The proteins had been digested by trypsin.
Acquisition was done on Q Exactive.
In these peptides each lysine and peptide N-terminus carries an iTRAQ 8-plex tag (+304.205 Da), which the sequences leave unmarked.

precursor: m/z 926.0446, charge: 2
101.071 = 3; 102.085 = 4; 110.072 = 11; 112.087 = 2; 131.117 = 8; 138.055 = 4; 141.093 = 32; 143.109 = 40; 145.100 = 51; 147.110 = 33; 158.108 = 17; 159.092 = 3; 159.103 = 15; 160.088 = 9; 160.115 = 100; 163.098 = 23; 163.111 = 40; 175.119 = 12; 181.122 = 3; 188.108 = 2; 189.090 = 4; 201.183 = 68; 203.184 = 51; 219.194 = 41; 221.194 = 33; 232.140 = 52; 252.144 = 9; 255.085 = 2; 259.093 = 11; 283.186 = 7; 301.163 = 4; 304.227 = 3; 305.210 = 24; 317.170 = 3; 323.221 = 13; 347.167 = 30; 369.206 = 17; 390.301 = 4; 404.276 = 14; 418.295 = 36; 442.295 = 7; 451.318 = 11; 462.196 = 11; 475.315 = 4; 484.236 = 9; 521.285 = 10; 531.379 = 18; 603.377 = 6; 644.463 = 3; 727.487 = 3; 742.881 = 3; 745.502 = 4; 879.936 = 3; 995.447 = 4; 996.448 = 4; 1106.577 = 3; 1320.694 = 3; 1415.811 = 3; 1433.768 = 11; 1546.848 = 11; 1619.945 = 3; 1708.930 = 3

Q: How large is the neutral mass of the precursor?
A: 1850.075 Da, calculated as (m/z − 1.00728) × 2.

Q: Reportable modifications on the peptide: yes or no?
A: Yes, list deamidation on N9.

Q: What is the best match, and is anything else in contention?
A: ILITPKDDN(+0.98)GR, probability 0.99

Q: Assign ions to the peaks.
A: 112.087 is immonium R-NH3, 175.119 is y1, 232.140 is y2, 305.210 is whole tag, 347.167 is y3, 390.301 is a1, 418.295 is b1, 462.196 is y4, 531.379 is b2, 644.463 is b3, 745.502 is b4, 1106.577 is y7, 1320.694 is y9, 1619.945 is b9

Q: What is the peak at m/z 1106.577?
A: Ion y7 is the peak at m/z 1106.577: the last 7 residues (PKDDNGR), charge 1+.

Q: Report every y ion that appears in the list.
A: y1, y2, y3, y4, y7 and y9.